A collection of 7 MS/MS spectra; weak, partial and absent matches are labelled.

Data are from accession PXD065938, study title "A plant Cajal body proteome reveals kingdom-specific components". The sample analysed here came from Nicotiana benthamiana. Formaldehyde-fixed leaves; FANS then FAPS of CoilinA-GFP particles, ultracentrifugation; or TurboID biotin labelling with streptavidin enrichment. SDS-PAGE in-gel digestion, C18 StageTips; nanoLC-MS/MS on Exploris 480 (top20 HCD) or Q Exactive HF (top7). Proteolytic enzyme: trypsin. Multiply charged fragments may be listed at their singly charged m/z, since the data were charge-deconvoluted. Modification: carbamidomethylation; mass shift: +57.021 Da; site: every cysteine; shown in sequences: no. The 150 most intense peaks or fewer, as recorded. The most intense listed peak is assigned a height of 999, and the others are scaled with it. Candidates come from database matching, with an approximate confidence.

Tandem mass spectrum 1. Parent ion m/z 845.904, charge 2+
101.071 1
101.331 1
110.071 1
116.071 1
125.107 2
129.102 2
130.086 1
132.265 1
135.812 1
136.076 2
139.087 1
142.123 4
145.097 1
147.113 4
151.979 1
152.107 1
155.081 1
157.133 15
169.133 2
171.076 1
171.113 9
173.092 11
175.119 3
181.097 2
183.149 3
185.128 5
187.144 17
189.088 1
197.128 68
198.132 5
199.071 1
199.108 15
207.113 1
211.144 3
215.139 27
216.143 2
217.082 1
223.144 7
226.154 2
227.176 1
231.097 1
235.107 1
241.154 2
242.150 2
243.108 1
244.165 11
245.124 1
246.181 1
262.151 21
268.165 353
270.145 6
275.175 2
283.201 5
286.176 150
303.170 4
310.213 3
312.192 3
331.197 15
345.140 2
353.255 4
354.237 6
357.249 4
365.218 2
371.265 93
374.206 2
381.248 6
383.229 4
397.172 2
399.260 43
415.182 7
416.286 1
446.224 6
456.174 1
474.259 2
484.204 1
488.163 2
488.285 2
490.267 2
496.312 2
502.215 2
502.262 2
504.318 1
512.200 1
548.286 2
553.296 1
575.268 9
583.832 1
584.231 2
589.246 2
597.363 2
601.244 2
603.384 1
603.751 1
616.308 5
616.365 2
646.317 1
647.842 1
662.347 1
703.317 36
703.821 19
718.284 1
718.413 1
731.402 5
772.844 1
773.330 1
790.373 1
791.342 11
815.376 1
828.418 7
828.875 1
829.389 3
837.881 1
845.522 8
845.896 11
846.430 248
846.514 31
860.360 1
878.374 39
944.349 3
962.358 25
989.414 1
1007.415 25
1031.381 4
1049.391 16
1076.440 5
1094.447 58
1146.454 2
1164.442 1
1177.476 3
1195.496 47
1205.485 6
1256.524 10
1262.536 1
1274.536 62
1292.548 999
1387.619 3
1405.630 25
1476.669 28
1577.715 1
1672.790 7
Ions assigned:
- 1292.55: y12
- 268.17: b3-H2O
- 286.18: b3
- 371.27: a4
- 197.13: b2-H2O
- 1274.54: y12-H2O
- 1094.45: y10
- 1195.50: y11
- 399.26: b4
- 878.37: y8
- 703.32: y13(2+)
- 1476.67: y14
- 215.14: b2
- 1405.63: y13
- 1007.42: y9
- 703.82: y13(2+) 13C
- 187.14: a2
- 199.11: internal-PT
- 157.13: internal-AL-CO
- 331.20: y3
- 173.09: internal-TA
- 791.34: y7
- 244.17: y2
- 575.27: y5
- 171.11: internal-PT-CO
- 415.18: internal-PTSE
- 381.25: b4-H2O
- 446.22: y4
- 1076.44: y10-H2O
- 185.13: internal-AL
- 198.13: b2-H2O 13C
- 147.11: y1
- 383.23: internal-TALP
- 1387.62: y13-H2O
- 183.15: internal-LP-CO
- 1177.48: y11-H2O
- 312.19: internal-LPT
- 211.14: internal-LP
- 502.22: internal-PTSES
- 216.14: b2 13C
- 129.10: y1-H2O
- 589.25: y11-H2O(2+)
- 496.31: b5
- 597.36: b6
- 181.10: internal-PT-H2O
- 226.15: y2-H2O
- 189.09: internal-TS
- 130.09: y1-NH3
- 773.33: y7-H2O
- 217.08: internal-SE
- 145.10: internal-TA-CO
- 1577.72: y15
- 989.41: y9-H2O
- 860.36: y8-H2O
- 155.08: internal-TA-H2O
- 199.07: internal-SE-H2O
- 171.08: internal-TS-H2O
First choice: LTALPTSESSEEDSPK
Assignment confidence: very high, 99%

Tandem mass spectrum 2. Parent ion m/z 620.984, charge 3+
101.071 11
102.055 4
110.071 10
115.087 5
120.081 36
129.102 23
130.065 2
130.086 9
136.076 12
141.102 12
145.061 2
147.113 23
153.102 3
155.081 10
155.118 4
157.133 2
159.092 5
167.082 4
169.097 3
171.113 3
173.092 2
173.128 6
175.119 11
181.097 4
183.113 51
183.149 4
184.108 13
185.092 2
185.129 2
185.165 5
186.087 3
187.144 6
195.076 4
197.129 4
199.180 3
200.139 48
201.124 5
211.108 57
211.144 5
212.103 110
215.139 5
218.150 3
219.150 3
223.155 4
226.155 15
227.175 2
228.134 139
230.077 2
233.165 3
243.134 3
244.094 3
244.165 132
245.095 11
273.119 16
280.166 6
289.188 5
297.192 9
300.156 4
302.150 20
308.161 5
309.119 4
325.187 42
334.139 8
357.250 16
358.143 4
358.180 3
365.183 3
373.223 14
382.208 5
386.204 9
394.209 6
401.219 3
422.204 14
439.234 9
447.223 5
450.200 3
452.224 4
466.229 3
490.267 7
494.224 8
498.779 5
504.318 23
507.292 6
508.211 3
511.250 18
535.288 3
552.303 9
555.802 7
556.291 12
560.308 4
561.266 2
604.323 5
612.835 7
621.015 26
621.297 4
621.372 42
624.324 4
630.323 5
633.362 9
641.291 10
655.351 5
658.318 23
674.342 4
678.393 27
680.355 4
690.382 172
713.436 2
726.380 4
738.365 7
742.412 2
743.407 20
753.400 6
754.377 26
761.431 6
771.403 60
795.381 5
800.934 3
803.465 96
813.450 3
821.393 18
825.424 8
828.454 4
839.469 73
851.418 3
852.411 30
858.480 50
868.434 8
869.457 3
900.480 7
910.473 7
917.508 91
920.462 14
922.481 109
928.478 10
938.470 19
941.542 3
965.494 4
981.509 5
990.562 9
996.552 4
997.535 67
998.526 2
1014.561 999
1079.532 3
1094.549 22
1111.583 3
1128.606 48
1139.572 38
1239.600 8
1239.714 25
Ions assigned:
- 200.14: y2-H2O
- 852.41: y8
- 147.11: y1
- 129.10: y1-H2O
- 273.12: b3
- 136.08: imm(Y)
- 101.07: imm(Q)
- 130.09: y1-NH3
- 386.20: b4
- 738.37: y14(2+)
- 795.38: y7
- 289.19: y3
- 201.12: y2-NH3
- 965.49: y9
- 680.36: y6
- 466.23: b5-NH3
- 1079.53: y10
- 218.15: y2
- 145.06: b2
First choice: SGQLPADLNIGDYDIAAK
Assignment confidence: low, 60%

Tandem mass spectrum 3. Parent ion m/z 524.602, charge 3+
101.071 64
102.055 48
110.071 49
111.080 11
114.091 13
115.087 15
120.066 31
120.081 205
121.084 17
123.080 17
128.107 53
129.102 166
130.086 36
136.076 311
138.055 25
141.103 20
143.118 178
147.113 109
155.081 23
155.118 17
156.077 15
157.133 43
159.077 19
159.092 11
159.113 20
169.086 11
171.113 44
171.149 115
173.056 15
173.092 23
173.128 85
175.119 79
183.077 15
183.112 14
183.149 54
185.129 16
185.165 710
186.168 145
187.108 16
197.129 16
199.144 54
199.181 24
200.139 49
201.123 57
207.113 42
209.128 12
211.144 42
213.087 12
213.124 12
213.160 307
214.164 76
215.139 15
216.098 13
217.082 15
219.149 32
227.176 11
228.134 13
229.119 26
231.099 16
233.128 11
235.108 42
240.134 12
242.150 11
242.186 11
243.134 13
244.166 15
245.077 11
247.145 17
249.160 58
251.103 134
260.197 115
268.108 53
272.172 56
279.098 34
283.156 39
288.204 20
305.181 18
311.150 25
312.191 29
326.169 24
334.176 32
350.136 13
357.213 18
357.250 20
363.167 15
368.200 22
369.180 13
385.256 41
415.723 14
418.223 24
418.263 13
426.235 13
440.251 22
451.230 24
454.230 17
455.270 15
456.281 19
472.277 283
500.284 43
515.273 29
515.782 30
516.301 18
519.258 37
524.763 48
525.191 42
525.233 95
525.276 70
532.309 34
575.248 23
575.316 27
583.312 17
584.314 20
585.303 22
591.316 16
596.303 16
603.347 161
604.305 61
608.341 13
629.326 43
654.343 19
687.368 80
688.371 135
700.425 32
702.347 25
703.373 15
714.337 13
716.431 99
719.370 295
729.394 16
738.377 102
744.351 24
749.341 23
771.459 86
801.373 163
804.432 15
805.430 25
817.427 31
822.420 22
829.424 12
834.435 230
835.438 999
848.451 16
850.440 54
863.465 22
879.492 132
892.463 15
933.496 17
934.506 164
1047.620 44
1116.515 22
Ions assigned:
- 801.37: y7
- 171.15: a2
- 175.12: y1
- 272.17: y2
- 199.14: b2
- 102.06: imm(E)
- 629.33: y5
- 500.28: y4
- 385.26: y3
- 744.35: y6
- 1116.52: y10
- 654.34: b7-H2O
- 456.28: b5
- 357.21: b4
First choice: VVSAVESVGDEDIPR
Assignment confidence: high, 90%

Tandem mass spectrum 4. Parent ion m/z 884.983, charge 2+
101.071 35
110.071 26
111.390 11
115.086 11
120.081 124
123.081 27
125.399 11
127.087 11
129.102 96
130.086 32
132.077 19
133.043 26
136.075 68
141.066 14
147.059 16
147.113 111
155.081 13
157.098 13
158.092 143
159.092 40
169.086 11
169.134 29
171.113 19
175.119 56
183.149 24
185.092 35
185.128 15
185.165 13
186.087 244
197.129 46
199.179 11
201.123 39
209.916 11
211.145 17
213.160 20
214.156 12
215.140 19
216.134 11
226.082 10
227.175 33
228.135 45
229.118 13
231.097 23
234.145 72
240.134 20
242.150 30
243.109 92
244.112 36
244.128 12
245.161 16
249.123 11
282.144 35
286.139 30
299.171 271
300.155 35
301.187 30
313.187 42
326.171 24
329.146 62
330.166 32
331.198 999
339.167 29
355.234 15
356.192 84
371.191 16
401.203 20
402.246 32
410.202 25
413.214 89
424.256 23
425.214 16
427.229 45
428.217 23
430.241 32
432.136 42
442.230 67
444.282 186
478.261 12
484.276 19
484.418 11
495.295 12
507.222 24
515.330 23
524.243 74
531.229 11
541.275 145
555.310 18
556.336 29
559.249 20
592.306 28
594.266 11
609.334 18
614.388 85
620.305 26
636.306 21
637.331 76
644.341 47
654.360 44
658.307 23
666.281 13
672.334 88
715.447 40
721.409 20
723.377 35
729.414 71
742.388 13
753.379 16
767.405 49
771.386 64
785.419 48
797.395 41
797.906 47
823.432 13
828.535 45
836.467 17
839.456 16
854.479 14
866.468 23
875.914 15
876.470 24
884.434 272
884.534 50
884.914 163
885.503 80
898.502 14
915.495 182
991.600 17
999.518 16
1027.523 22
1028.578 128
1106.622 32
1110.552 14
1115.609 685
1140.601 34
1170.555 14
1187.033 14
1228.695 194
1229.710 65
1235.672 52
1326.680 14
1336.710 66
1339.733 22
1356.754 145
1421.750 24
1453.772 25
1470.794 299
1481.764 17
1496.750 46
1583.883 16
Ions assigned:
- 331.20: y3
- 1115.61: y10
- 1470.79: y13
- 299.17: b3
- 186.09: b2
- 1228.70: y11
- 444.28: y4
- 915.50: y8
- 541.28: b5
- 1356.75: y12
- 158.09: a2
- 1028.58: y9
- 147.11: y1
- 129.10: y1-H2O
- 243.11: internal-NQ
- 413.21: b4
- 614.39: y6
- 356.19: internal-LNQ
- 637.33: b6-NH3
- 524.24: b5-NH3
- 234.15: y2
- 729.41: y7
- 427.23: internal-ALNQ
- 228.14: internal-LN
- 654.36: b6
- 313.19: y3-H2O
- 159.09: imm(W)
- 201.12: internal-IS
- 244.11: internal-NQ 13C
- 185.09: internal-PS
- 282.14: b3-NH3
- 101.07: imm(Q)
- 723.38: b7-H2O
- 227.18: internal-II
- 130.09: y1-NH3
- 242.15: internal-QI
- 286.14: internal-DGI
- 1453.77: y13-NH3
- 183.15: internal-IP-CO
- 1421.75: b13-NH3
- 876.47: parent-NH3(2+)
- 1339.73: y12-NH3
- 171.11: internal-GI
- 211.15: internal-IP
- 836.47: b8-H2O
- 1583.88: y14
- 185.13: internal-AL
- 854.48: b8
- 157.10: internal-PS-CO
- 214.16: internal-QI-CO
- 216.13: y2-H2O
- 199.18: internal-II-CO
First choice: NALNQISLWDGIIPSK
Assignment confidence: very high, 99%

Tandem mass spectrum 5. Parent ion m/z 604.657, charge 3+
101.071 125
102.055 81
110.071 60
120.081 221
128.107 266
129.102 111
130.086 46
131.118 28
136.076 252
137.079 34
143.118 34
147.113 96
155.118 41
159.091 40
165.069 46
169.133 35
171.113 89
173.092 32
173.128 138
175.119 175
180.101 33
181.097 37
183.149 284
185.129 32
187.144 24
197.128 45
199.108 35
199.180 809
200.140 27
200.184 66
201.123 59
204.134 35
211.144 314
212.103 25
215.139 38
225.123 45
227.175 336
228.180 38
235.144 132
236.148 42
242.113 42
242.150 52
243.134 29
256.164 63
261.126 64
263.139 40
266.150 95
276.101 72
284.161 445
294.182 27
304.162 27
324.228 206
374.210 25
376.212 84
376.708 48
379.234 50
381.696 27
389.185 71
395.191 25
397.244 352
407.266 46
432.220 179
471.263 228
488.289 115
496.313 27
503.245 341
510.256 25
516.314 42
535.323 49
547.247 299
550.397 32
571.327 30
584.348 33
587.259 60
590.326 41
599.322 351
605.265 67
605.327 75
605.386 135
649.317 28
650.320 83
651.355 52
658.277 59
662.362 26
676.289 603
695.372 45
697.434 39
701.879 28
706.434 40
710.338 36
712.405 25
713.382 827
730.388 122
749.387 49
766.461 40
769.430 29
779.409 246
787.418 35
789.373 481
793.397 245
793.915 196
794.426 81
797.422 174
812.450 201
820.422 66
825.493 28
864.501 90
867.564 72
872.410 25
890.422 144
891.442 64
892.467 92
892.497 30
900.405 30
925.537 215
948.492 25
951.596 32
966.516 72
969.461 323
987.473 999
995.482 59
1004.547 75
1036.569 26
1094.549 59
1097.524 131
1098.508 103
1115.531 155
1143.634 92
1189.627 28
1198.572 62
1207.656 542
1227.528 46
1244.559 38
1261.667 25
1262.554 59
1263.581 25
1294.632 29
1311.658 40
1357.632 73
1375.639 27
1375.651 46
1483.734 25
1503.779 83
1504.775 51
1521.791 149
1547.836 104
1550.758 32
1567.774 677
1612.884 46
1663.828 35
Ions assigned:
- 987.47: y8
- 199.18: a2
- 1567.77: y13-H2O
- 676.29: y5
- 789.37: y6
- 599.32: internal-PLLM(ox)Q
- 227.18: b2
- 969.46: y8-H2O
- 547.25: y4
- 793.40: y13(2+)
- 471.26: internal-PLLM(ox)
- 324.23: b3
- 432.22: y3
- 175.12: y1
- 1115.53: y9
- 1521.79: y13-CH4SO
- 890.42: y7
- 1097.52: y9-H2O
- 101.07: imm(Q)
- 1098.51: y9-NH3
- 102.06: imm(E)
- 1357.63: y11-H2O
- 389.19: internal-LM(ox)Q
- 200.18: a2 13C
- 1198.57: y10-CH4SO
- 658.28: y5-H2O
- 1375.65: y11
- 1311.66: y11-CH4SO
- 697.43: b6
- 1244.56: y10-H2O
- 228.18: b2 13C
- 550.40: b5
- 825.49: b7
- 304.16: y2
- 395.19: y6(2+)
- 374.21: internal-LLM(ox)
- 872.41: y7-H2O
First choice: ILPLLM(ox)QPTLEDQER
Assignment confidence: very high, 99%

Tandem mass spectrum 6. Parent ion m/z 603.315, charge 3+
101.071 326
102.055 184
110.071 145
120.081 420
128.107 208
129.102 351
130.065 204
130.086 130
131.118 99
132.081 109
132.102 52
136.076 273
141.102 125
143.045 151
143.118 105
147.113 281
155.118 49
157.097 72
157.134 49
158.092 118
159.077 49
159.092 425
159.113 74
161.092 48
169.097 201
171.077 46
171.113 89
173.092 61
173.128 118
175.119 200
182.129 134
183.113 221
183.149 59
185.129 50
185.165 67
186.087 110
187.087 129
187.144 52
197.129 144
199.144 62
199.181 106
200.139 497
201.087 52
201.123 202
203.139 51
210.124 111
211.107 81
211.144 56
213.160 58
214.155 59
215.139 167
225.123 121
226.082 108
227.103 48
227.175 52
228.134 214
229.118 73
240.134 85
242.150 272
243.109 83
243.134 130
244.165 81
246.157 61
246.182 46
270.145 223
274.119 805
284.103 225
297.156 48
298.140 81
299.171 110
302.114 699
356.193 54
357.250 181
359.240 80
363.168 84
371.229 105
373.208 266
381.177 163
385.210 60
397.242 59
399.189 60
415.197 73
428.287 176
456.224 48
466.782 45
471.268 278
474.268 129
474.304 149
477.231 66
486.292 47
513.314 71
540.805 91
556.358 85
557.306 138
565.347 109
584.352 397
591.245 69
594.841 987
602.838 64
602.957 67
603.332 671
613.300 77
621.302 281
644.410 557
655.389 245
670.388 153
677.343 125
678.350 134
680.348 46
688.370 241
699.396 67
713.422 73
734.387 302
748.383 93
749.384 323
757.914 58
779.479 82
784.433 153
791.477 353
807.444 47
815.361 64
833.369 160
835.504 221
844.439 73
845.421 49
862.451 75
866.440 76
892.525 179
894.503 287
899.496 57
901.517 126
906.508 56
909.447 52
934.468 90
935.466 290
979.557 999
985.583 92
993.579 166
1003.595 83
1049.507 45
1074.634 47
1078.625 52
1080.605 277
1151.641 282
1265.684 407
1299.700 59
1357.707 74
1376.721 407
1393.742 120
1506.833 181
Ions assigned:
- 274.12: a2
- 302.11: b2
- 159.09: imm(W)
- 1265.68: y12
- 1376.72: y13-NH3
- 129.10: y1-H2O
- 101.07: imm(Q)
- 894.50: y8
- 1151.64: y11
- 147.11: y1
- 1080.61: y10
- 688.37: y13-H2O(2+)
- 284.10: b2-H2O
- 357.25: y3
- 1506.83: y14
- 428.29: y4
- 993.58: y9
- 110.07: imm(H)
- 130.09: y1-NH3
- 1393.74: y13
- 565.35: y5
- 540.81: y10(2+)
- 779.48: y7
- 415.20: b3
- 815.36: b7
- 356.19: internal-LQN
First choice: DWLQNASVDTLHAPIK
Assignment confidence: very high, 99%

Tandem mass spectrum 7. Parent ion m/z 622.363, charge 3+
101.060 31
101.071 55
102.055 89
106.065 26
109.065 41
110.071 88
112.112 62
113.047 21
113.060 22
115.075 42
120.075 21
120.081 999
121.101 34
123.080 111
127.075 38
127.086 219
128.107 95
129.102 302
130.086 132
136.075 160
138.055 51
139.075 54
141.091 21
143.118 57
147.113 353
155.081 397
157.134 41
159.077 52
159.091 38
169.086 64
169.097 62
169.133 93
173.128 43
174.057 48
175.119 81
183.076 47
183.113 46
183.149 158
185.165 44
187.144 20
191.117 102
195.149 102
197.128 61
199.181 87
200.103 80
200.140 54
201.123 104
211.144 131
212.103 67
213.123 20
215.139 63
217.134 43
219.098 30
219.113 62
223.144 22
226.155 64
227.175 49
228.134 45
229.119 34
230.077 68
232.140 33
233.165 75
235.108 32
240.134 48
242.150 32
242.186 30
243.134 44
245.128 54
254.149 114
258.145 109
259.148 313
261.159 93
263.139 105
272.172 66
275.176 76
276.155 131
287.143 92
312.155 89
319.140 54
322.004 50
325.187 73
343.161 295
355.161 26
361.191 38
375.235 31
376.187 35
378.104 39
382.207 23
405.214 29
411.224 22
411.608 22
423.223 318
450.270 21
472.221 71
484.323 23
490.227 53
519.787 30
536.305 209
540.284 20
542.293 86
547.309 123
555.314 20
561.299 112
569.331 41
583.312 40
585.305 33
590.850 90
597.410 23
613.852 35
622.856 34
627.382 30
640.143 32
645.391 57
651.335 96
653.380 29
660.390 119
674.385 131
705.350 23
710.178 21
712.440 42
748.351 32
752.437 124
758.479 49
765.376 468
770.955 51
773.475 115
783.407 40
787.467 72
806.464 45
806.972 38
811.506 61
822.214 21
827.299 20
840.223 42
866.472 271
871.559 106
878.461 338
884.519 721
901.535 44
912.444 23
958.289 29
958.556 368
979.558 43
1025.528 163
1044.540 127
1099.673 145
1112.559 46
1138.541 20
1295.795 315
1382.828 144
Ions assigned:
- 155.08: b2
- 147.11: y1
- 1295.80: y11
- 129.10: y1-H2O
- 127.09: a2
- 1099.67: y9
- 1382.83: y12
- 130.09: y1-NH3
- 254.15: b3
- 871.56: y7
- 102.06: imm(E)
- 325.19: b4
- 226.16: a3
- 645.39: y5
- 101.07: imm(Q)
- 770.96: y14(2+)
- 758.48: y6
- 806.46: y15(2+)
- 806.97: y15(2+) 13C
- 627.38: y5-H2O
First choice: GPVASASPVDIILEQIKK
Assignment confidence: very high, 99%